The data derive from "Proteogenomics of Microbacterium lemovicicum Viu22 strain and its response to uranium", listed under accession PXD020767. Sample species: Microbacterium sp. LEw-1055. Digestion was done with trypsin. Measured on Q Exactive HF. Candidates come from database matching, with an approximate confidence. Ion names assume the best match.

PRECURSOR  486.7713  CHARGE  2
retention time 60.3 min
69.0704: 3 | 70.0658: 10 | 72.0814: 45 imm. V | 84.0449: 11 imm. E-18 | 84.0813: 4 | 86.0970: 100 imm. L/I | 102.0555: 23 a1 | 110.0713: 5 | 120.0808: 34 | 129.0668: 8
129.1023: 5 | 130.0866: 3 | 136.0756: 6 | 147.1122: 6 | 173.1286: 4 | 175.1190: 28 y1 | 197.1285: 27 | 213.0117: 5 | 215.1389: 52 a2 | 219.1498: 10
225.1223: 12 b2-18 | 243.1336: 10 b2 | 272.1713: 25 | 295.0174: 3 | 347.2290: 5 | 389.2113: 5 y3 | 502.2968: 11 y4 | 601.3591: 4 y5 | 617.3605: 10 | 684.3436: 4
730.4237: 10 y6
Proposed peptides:
  ELEVLVDR (confidence 0.99)
Modifications: none
Theoretical neutral mass: 971.5288 Da
Precursor mass error: -0.7 ppm
Share of listed intensity explained: 64%
Backbone bonds with an ion: 5 of 7
Observed mass: 971.528 Da
Residues whose order the peaks leave open: E1-L2, V6-D7